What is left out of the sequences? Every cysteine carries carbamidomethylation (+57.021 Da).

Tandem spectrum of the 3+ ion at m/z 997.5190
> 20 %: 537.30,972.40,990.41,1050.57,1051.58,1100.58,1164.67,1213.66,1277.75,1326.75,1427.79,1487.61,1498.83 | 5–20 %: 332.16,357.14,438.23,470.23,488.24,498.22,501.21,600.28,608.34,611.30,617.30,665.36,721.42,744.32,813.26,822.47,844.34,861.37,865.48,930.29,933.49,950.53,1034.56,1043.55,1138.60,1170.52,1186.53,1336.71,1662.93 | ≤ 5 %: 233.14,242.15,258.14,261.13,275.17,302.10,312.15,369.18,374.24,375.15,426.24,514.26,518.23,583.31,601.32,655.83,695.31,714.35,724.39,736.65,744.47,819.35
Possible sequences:
#1 QLEM[+15.9949]VDEEPVDGELILLTQTIAYVQK (confidence 99%)
Chemical formula: C132H216N30O46S | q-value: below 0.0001 | Source protein: Brf1p family coiled coil protein (BN1205_023200, B9PGI8) | Taxon: Toxoplasma gondii | Measured neutral mass: 2989.535 Da | Order not fixed by the main ion series: Q1-L2, E3-M4, D6-E7, P9-V10, D11-E13, Q25-K26
Peak assignments: b2 (242.15), y2-NH3 (258.14), y2 (275.17), internal DGE (302.10), internal PVD (312.15), internal PVDG (369.18), y3 (374.24), internal PVDGE (498.22), b4-NH3 (501.21), b4 (518.23), y4 (537.30), b5-NH3 (600.28), y5 (608.34), internal PVDGEL (611.30), b5 (617.30), y6 (721.42), y7 (822.47), b7-NH3 (844.34), b7 (861.37), y8 (950.53), b8-H2O (972.40), b8 (990.41), y9-NH3 (1034.56), y9 (1051.58), y10 (1164.67), b10 (1186.53), y11 (1277.75), b13 (1487.61)

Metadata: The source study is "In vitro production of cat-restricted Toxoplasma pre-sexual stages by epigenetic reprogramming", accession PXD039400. Species listed for the study: Homo sapiens and Toxoplasma gondii RH. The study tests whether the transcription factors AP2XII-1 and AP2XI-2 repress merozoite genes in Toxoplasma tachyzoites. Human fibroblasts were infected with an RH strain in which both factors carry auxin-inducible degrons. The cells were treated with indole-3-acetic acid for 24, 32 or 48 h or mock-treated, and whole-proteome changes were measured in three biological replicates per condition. Sample details: strain: RH AP2XII-1 mAID / AP2XI-2 mAID; material: infected human foreskin fibroblast cells; genotype: AP2XII-1 and AP2XI-2 conditional double knockdown (auxin-inducible degron); treatment: indole-3-acetic acid (AP2 depletion); time: 48 h; medium: DMEM with 10% fetal bovine serum. Proteolytic enzyme: trypsin. The data come from Q Exactive HF.